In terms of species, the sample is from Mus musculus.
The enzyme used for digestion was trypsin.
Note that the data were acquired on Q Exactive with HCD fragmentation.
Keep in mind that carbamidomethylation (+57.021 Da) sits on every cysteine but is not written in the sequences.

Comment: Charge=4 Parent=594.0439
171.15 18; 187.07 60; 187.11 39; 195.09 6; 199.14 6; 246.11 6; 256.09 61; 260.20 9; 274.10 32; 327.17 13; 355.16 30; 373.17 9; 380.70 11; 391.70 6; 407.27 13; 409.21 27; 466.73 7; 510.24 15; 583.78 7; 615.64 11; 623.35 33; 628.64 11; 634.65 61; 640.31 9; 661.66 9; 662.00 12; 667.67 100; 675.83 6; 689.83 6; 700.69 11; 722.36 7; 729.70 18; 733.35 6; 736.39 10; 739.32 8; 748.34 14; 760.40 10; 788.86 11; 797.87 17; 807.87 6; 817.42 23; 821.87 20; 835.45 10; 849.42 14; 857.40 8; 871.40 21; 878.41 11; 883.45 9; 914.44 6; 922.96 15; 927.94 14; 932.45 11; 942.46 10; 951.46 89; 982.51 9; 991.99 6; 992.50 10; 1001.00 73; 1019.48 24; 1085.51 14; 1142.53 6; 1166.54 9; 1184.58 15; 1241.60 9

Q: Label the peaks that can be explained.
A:
- 260.20: y2
- 407.27: y3
- 623.35: y5
- 760.40: y6
- 380.70: y6 2+
- 817.42: y7
- 409.21: y7 2+
- 932.45: y8
- 466.73: y8 2+
- 1019.48: y9
- 510.24: y9 2+
- 1166.54: y10
- 583.78: y10 2+
- 849.42: y14 2+
- 922.96: y15 2+
- 615.64: y15 3+
- 951.46: y16 2+
- 634.65: y16 3+
- 1001.00: y17 2+
- 667.67: y17 3+
- 700.69: y18 3+
- 729.70: y19 3+
- 187.07: b2
- 274.10: b3
- 373.17: b4
- 914.44: y8-H2O
- 942.46: y16-H2O 2+
- 991.99: y17-H2O 2+
- 256.09: b3-H2O
- 355.16: b4-H2O
- 246.11: a3
- 171.15: int(VV-CO)
- 187.11: int(SV)
- 195.09: int(GH)
- 199.14: int(VV)
- 992.50: y17-H2O 2+ iso1

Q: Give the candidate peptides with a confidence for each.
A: DASVVGFFRDLFSDGHSEFLK [99%]